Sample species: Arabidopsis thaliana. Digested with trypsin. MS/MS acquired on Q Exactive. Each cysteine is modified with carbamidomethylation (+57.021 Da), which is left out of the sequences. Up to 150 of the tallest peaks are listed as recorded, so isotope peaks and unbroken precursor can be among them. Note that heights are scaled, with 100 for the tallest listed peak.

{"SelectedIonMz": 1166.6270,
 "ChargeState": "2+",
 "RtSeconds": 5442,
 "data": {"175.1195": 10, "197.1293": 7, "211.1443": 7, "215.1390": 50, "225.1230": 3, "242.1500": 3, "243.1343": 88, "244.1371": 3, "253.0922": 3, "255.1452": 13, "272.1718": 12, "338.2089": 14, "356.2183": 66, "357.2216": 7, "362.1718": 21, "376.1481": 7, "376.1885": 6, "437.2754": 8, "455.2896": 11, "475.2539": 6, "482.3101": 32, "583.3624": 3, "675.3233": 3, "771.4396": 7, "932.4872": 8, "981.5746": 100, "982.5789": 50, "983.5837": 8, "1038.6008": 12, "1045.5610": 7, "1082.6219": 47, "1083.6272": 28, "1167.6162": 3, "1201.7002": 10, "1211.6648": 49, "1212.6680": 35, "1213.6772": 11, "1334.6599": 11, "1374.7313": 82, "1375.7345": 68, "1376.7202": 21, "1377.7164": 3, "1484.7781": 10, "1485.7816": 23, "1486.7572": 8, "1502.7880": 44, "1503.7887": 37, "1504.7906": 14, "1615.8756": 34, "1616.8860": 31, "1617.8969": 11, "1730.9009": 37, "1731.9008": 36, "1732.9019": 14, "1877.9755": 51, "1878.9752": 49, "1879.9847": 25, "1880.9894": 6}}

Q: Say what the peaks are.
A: 175.1195 -> y1 | 211.1443 -> int(PL) | 215.1390 -> a2 | 225.1230 -> b2-H2O | 242.1500 -> int(LQ) | 243.1343 -> b2 | 244.1371 -> b2 13C | 255.1452 -> y2-NH3 | 272.1718 -> y2 | 338.2089 -> b3-H2O | 356.2183 -> b3 | 357.2216 -> b3 13C | 362.1718 -> int(VFD) | 376.1885 -> int(FDL) | 437.2754 -> b4-H2O | 455.2896 -> b4 | 475.2539 -> int(LVFD) | 482.3101 -> y4 | 583.3624 -> y5 | 771.4396 -> y7 | 981.5746 -> y9 | 982.5789 -> y9 13C | 983.5837 -> y9 13C2 | 1045.5610 -> y18^2 | 1082.6219 -> y10 | 1083.6272 -> y10 13C | 1211.6648 -> y11 | 1212.6680 -> y11 13C | 1213.6772 -> y11 13C2 | 1334.6599 -> b11-NH3 | 1374.7313 -> y12 | 1375.7345 -> y12 13C | 1484.7781 -> y13-H2O | 1502.7880 -> y13 | 1503.7887 -> y13 13C | 1504.7906 -> y13 13C2 | 1615.8756 -> y14 | 1616.8860 -> y14 13C | 1617.8969 -> y14 13C2 | 1730.9009 -> y15 | 1731.9008 -> y15 13C | 1732.9019 -> y15 13C2 | 1877.9755 -> y16 | 1878.9752 -> y16 13C | 1879.9847 -> y16 13C2 | 1880.9894 -> y16 13C3

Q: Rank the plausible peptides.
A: ELLVFDLQYETPLSTTPLPR
Probability correct: 99%
Other possibilities: -

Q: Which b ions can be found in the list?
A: b2, b3 and b4.

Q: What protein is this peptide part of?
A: Transducin family protein / WD-40 repeat family protein (At3g33530, F4JCM7), residues 270 to 289 (not unique: other genes encoding it, 4).

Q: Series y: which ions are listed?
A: y1, y2, y4, y5, y7, y9, y10, y11, y12, y13, y14, y15, y16 and y18.

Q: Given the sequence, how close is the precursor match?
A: Error +1.4 ppm vs. calculated m/z 1166.6254.